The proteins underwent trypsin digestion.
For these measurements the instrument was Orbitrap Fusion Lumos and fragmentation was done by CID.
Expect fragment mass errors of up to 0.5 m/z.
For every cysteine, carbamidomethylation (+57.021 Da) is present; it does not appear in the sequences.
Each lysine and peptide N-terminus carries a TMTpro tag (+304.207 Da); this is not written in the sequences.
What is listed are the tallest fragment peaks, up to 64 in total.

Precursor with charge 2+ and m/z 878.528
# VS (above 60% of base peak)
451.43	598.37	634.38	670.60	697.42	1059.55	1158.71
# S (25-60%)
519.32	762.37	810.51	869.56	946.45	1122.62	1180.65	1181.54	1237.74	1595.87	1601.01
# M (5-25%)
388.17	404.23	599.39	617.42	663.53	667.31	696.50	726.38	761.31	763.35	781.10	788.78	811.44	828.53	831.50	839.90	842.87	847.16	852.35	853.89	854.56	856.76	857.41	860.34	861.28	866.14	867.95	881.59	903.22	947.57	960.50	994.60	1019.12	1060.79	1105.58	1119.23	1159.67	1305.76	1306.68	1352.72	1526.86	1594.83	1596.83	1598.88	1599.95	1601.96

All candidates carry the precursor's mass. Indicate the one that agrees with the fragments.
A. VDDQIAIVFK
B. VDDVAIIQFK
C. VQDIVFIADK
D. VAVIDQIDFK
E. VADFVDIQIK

VDDQIAIVFK, labeled A. The b and y ion matches total 17 for A, 12 for B, 5 for C, 6 for D and 4 for E.

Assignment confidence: 99%
Assignments:
697.42: y3
598.37: y2
1059.55: b7
634.38: b3
1158.71: b8
451.43: y1
762.37: b4
1122.62: y7
946.45: b6
869.56: precursor-H2O^2
810.51: y4
1237.74: y8
519.32: b2
1305.76: b9
1352.72: y9
404.23: b1
994.60: y6
763.35: b4 M+1
1159.67: b8 M+1
881.59: y5
1306.68: b9 M+1
947.57: b6 M+1
811.44: y4 M+1
857.41: b5-H2O
599.39: y2 M+1